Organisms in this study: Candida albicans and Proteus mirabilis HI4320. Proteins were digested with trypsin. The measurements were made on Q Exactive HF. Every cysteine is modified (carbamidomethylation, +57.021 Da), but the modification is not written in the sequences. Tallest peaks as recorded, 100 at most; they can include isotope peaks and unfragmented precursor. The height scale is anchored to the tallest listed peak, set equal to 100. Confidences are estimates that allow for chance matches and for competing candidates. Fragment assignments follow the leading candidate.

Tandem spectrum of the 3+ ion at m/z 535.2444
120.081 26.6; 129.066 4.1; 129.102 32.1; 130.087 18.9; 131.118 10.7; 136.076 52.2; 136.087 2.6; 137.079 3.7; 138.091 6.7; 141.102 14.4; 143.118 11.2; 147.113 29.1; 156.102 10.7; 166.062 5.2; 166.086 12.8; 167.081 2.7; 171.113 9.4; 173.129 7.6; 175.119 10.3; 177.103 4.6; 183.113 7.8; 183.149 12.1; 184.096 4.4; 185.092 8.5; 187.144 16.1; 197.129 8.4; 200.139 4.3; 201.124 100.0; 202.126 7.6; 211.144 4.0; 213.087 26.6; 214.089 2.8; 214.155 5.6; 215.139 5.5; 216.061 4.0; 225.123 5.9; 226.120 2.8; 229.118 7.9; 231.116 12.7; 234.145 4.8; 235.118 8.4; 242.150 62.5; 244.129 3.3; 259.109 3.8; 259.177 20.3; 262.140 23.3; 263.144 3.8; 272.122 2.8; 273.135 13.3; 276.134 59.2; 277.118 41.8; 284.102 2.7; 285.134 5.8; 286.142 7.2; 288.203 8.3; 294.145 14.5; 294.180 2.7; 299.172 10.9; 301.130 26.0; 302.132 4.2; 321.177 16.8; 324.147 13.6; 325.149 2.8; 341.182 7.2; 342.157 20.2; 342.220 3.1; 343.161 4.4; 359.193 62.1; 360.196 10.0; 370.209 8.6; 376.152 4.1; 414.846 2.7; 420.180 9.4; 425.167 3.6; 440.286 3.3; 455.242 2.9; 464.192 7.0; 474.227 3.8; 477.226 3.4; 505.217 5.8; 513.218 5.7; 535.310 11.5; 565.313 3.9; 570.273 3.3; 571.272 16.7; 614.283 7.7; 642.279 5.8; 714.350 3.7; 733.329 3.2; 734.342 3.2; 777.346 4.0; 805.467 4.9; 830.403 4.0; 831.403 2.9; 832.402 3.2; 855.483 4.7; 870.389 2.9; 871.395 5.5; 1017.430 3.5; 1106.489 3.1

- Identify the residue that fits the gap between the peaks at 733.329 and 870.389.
  The separation is 137.060, consistent with histidine (H) at residue mass 137.059.

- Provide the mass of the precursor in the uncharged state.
  In daltons, 1602.711, from (m/z − 1.00728) × 3.

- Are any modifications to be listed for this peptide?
  No, nothing to report.

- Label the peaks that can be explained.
  y1 at 147.113; y2 at 262.140; y3 at 359.193; y5 at 571.272; y6 at 734.342; y7 at 871.395; b2 at 229.118; b3 at 286.142; b5 at 570.273; b6 at 733.329; b7 at 870.389; y1-H2O at 129.102; y1-NH3 at 130.087; y2-H2O at 244.129; y3-H2O at 341.182; y8-NH3 at 1017.430; a2 at 201.124; internal-GFH at 342.157; internal-YPD at 376.152; internal-PDPD at 425.167; internal-LGFH at 455.242; internal-YHY at 464.192; internal-GFHY at 505.217; immonium F at 120.081; immonium Y at 136.076; immonium Y M+1 at 137.079; a2 M+1 at 202.126; y2 M+1 at 263.144; internal-GFH M+1 at 343.161; y3 M+1 at 360.196

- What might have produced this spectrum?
  DLGFHYHYPDPDK [99%]

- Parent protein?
  Exported protein (PMI0667, B4ET06, Proteus mirabilis), residues 257 to 269.

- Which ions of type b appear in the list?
  b2, b3, b5, b6 and b7.